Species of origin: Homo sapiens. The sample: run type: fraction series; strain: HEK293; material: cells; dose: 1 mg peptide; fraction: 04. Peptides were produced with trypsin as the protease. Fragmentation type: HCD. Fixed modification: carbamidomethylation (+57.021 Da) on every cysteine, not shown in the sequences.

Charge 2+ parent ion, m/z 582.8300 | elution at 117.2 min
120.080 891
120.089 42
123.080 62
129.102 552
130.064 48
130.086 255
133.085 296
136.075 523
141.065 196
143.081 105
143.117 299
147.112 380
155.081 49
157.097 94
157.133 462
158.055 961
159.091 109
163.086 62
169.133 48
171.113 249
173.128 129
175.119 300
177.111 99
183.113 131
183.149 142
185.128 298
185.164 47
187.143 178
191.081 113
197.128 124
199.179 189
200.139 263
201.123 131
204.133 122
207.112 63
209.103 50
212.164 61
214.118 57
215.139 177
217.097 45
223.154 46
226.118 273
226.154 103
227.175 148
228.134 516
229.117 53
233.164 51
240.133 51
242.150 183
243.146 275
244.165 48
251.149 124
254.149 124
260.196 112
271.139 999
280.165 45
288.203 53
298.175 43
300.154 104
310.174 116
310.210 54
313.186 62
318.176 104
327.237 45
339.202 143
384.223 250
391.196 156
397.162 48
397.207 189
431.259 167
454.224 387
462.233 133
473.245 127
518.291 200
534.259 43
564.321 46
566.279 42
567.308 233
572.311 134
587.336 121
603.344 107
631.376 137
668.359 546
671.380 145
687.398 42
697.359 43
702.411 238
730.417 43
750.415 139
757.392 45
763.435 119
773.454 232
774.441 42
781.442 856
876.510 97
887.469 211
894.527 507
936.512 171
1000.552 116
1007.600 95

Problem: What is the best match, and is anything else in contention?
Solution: [Carbamyl]-NILLTIGSYK
Reliability: 99%
Alternatives: none close

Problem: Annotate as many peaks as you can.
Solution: [(129.102, "y1-H2O"), (130.086, "y1-NH3"), (136.075, "Y immonium"), (147.112, "y1"), (158.055, "b1"), (243.146, "a2"), (271.139, "b2"), (310.174, "y2"), (384.223, "b3"), (397.207, "y3"), (454.224, "y4"), (567.308, "y5"), (668.359, "y6"), (763.435, "y7-H2O"), (781.442, "y7"), (876.510, "y8-H2O"), (894.527, "y8"), (1007.600, "y9")]

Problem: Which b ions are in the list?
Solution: b1, b2 and b3.

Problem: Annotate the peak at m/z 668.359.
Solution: m/z 668.359 is identified as y6, representing the last 6 residues (TIGSYK), charge 1+.